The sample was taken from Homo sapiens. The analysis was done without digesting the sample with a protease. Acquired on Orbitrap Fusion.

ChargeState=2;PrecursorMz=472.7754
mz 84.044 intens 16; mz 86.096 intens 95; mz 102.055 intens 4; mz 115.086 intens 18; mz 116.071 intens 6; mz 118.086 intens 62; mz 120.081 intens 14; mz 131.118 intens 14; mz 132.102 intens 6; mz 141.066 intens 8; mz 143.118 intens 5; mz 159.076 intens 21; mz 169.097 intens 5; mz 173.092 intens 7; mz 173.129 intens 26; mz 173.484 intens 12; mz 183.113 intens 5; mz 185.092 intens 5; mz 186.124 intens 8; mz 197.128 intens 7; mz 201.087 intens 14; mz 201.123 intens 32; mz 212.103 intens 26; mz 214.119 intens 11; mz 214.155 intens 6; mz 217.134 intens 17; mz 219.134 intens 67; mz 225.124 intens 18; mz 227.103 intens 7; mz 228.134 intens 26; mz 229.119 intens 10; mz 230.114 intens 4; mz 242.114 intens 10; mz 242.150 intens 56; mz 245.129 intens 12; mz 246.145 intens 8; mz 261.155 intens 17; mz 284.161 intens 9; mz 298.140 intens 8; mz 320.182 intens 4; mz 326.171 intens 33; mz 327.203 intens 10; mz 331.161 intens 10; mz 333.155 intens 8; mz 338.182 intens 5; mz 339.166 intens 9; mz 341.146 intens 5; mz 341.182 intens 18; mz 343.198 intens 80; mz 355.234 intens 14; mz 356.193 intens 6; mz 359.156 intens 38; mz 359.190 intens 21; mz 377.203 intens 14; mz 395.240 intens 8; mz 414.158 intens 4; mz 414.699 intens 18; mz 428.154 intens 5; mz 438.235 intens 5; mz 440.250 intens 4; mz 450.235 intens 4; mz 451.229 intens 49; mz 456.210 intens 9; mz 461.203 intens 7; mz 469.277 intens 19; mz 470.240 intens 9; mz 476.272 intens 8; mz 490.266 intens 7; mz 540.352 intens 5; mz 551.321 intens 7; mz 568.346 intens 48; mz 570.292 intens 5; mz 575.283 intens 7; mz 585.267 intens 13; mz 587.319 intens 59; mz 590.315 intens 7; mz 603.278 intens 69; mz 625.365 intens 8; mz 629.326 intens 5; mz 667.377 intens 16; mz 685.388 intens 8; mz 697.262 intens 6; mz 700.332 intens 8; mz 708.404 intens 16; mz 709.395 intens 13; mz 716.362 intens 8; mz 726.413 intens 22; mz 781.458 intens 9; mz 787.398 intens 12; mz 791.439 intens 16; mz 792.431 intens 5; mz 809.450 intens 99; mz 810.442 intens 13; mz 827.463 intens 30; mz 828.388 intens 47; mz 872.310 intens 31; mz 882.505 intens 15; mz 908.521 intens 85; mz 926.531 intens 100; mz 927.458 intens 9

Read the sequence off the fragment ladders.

The uncharged mass of the precursor at m/z 472.7754 (2+) is 943.536 Da.

y ions: C-terminus first, starting mass water plus a proton (19.018):
y1 118.086: +99.068 = V
y2 219.134: +101.048 = T
y3 320.182: +101.048 = T
y4 377.203: +57.021 = G
y5 476.272: +99.069 = V
y6 590.315: +114.043 = N
From: last y ion; to: whole peptide (MH+); difference: 354.23 = residues left unassigned

b series (read from the N-terminus; start 1.007, a proton):
b2 242.150: +241.143 = possibly L/I + Q
b3 355.234: +113.084 = L/I
b4 469.277: +114.043 = N
b5 568.346: +99.069 = V
b6 625.365: +57.019 = G
b7 726.413: +101.048 = T
b8 827.463: +101.050 = T
How far from the last b ion to MH+ minus water? 99.07 = V

Combined: <gap 241.143>LNVGTTV. These steps give only the mass of each gap. L = Leu or Ile.

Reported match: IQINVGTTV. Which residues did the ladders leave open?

241.143 Da is IQ, whose residues add up to 241.143.
Its calculated mass is 943.534 Da, and the precursor gives 943.536.

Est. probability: 0.99
Ion assignments: 809.450 is b(8)-H2O, 86.096 is imm(L/I), 219.134 is y(2), 118.086 is y(1), 242.150 is b(2), 568.346 is b(5), 201.123 is y(2)-H2O, 827.463 is b(8), 726.413 is b(7), 359.190 is y(4)-H2O, 469.277 is b(4), 225.124 is b(2)-NH3, 708.404 is b(7)-H2O, 84.044 is imm(Q-NH3), 377.203 is y(4), 355.234 is b(3), 810.442 is b(8)-NH3, 709.395 is b(7)-NH3, 327.203 is internal INV, 476.272 is y(5), 685.388 is y(7)-H2O, 625.365 is b(6), 551.321 is b(5)-NH3, 590.315 is y(6), 214.155 is a(2), 356.193 is internal QIN, 540.352 is a(5), 320.182 is y(3)